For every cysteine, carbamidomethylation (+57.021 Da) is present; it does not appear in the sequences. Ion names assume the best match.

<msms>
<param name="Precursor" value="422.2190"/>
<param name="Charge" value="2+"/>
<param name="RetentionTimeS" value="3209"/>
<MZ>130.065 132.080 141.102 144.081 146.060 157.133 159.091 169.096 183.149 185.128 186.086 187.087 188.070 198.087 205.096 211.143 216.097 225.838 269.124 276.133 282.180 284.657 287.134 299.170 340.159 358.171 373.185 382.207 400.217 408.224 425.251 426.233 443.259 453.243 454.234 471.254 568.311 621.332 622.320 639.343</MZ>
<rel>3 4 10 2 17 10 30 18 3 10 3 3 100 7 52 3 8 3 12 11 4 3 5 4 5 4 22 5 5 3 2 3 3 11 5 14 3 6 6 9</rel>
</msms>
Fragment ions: y1 at 205.096, imm. W at 159.091, y3 at 373.185, int(AP) at 169.096, b5 at 471.254, int(ANT-H2O) at 269.124, y2 at 276.133, b5-H2O at 453.243, a2 at 157.133, int(AP-CO) at 141.102, b2 at 185.128, b7 at 639.343, int(NT) at 216.097, int(NT-H2O) at 198.087, b7-NH3 at 622.320, b7-H2O at 621.332, b4-H2O at 382.207, b4 at 400.217, int(ANT) at 287.134, b3 at 299.170, int(ANTA) at 358.171, y1-H2O at 187.087, a5 at 443.259, int(AN) at 186.086, b6 at 568.311
Peptide candidates:
1. LANTAPAW, probability 0.99
PTMs: none
Elemental formula: C39H58N10O11
Mass error: -6.2 ppm
Cleavages seen: 6 of 7
Protein's organism: Homo sapiens
Observed mass: 842.423 Da

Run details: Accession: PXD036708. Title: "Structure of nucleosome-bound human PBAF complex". Source organism: Homo sapiens. Conditions of this sample: strain: Expi293F; material: purified recombinant PBAF complex bound to acetylated nucleosome; treatment: DSS cross-linking with ADP-BeF3. Proteolytic enzyme: trypsin. The peptide ions were fragmented by HCD; the mass spectrometer was Q Exactive.